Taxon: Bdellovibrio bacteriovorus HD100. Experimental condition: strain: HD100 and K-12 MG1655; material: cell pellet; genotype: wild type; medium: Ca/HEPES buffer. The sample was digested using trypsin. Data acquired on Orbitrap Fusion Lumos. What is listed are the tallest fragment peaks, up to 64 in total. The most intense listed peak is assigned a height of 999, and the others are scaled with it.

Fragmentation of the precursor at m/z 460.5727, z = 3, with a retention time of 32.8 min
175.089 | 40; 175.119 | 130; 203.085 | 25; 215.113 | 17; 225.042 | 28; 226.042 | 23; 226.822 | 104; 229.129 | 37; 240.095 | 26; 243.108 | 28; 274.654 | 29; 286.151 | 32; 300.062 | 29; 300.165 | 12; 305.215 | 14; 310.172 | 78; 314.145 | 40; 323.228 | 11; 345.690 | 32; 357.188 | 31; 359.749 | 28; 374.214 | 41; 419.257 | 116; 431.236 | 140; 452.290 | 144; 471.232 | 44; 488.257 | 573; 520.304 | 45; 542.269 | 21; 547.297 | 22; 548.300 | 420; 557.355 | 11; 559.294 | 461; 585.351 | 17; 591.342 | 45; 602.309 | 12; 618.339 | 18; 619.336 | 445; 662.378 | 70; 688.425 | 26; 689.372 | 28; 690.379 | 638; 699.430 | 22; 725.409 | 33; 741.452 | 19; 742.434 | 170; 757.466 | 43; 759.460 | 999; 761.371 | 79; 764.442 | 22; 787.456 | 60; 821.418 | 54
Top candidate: (tmtpro)-NEAAMAGGGAAR (confidence 99%)
Modifications: a TMTpro tag on the N-terminus
Monoisotopic mass: 1378.6948 Da
Intensity explained: 63%
Bonds covered: 9 of 11
Protein: Propionyl-CoA carboxylase beta chain (pccB, Q6MGR4)
Location: 20-31
Order taken from the database: G9-A11
Labelled peaks: 175.119 y1+, 374.214 y4+, 431.236 y5+, 488.257 y6+, 559.294 y7+, 761.371 y9+, 419.257 b1+, 548.300 b2+, 619.336 b3+, 690.379 b4+, 821.418 b5+, 229.129 y2-NH3+, 300.165 y3-NH3+, 357.188 y4-NH3+, 471.232 y6-NH3+, 542.269 y7-NH3+, 602.309 b3-NH3+, 520.304 a2+, 591.342 a3+, 662.378 a4+, 175.089 internal-AM-CO, 203.085 internal-AM, 243.108 internal-AGGG, 305.215 cleaved tag